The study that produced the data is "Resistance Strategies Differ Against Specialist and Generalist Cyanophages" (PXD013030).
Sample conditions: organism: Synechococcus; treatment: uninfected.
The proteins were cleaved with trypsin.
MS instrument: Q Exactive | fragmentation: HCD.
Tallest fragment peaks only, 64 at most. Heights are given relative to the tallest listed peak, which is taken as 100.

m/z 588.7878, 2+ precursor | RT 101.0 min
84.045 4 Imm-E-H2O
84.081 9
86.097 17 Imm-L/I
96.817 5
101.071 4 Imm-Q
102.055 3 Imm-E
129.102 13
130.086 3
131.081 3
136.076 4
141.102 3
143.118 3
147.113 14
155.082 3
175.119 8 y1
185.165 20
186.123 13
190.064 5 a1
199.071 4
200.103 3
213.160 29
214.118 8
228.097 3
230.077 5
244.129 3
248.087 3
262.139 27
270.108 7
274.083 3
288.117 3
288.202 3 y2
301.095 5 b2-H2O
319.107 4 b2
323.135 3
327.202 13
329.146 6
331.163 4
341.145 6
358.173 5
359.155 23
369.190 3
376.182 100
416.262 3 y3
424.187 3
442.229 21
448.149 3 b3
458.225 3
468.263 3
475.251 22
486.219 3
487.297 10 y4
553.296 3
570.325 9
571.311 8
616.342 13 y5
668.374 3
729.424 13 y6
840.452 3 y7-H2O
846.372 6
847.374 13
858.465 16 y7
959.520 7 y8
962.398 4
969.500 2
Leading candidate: (cam)-C(cam)TELEAQLR [0.90]
Mods: carbamidomethylation on the N-terminus and carbamidomethylation on C1; Elemental formula: C47H81N15O18S; Error: +0.5 ppm; Share of listed intensity explained: 21%; Bond coverage: 8 of 8; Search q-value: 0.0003; Precursor neutral mass: 1175.561 Da